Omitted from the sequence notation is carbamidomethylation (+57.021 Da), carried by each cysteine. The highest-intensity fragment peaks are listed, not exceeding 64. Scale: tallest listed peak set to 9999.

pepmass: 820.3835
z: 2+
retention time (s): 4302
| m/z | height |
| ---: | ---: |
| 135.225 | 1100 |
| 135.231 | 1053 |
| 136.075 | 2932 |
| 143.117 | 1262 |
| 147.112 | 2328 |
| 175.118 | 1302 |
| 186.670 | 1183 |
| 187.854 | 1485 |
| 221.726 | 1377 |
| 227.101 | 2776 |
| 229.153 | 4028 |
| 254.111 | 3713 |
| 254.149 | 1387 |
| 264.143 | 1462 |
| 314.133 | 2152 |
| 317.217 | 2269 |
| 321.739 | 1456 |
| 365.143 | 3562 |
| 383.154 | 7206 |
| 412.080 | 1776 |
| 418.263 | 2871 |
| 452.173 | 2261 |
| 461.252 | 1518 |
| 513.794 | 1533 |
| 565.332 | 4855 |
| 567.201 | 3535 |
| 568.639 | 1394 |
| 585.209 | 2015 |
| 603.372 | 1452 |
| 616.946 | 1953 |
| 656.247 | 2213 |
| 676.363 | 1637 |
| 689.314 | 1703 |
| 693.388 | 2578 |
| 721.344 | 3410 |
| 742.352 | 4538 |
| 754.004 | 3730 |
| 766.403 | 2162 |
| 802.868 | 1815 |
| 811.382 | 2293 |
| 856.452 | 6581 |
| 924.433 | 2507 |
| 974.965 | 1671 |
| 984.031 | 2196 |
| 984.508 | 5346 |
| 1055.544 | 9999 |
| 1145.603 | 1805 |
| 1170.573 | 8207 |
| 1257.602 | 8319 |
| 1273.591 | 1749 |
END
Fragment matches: y(1) +K = 147.112; y(3) +GI = 317.217; y(4) +T = 418.263; y(5) +F = 565.332; y(6) +Q = 693.388; y(7) +Y = 856.452; y(8) +Q = 984.508; y(9) +A = 1055.544; y(10) +D = 1170.573; y(11) +S = 1257.602; y(13)++ +PE = 742.352; b(3) +(+27.99)-AGP = 254.111; b(4) +E = 383.154; b(6) +SD = 585.209; b(7) +A = 656.247; y(6)-NH3 = 676.363; b(4)-H2O = 365.143; b(5)-H2O = 452.173; b(6)-H2O = 567.201; int. PE = 227.101; int. PES = 314.133; Imm-Y = 136.075
Peptide call: (+27.99)-AGPESDAQYQFTGIK 90%
PTMs: formylation on the N-terminus
Chemical formula: C72H106N18O26
Precursor error: -0.1 ppm
Matched intensity: 64%
Protein: ATP synthase F(0) complex subunit k, mitochondrial (ATP5MK, Q96IX5)
Residues: 2-16
Neutral mass: 1638.752 Da

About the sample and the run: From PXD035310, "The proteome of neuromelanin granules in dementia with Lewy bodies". The origin of the sample is Homo sapiens. The proteins underwent trypsin digestion. Data were collected with HCD fragmentation on Orbitrap Fusion Lumos.